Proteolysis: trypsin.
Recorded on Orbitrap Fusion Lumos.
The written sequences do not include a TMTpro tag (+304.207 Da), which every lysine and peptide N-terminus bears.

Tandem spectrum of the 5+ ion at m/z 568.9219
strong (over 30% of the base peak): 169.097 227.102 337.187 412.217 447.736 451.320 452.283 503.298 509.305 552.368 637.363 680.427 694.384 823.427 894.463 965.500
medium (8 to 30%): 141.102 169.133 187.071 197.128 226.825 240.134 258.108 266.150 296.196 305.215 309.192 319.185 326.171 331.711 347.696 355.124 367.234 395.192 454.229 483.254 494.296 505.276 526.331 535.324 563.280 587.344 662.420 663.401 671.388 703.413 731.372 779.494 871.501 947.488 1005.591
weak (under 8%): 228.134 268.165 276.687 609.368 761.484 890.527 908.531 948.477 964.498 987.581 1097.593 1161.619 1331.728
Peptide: FGQGEAAPVVAPAPAPAPEVQTK (99%)
Elemental formula: C117[13C]14H208N28[15N]4O37
Share of listed intensity explained: 82%
Backbone bonds with an ion: 17 of 22
Peak identities: 141.102 int. AP-28; 169.097 int. AP; 169.133 int. PV-28; 187.071 int. GE; 197.128 int. PV; 227.102 int. PE; 228.134 int. VQ; 240.134 int. AAP; 258.108 int. GEA; 266.150 int. PAP; 268.165 int. APV; 276.687 y2(2+); 296.196 int. PVV; 305.215 whole tag; 326.171 int. PEV; 331.711 y3-18(2+); 337.187 int. APAP; 367.234 int. APVV; 395.192 int. PAPE; 451.320 y1; 452.283 b1; 454.229 int. PEVQ; 494.296 y6-18(2+); 503.298 y6(2+); 505.276 int. PAPAPA; 509.305 b2; 535.324 int. PVVAPA; 552.368 y2; 563.280 int. PAPAPE; 587.344 y8(2+); 609.368 a3; 637.363 b3; 662.420 y3-18; 663.401 y3-17; 671.388 y10(2+); 680.427 y3; 694.384 b4; 761.484 y4-18; 779.494 y4; 823.427 b5; 890.527 y5-18; 894.463 b6; 908.531 y5; 947.488 b7-18; 948.477 b7-17; 965.500 b7; 987.581 y6-18; 1005.591 y6; 1161.619 b9; 1331.728 b11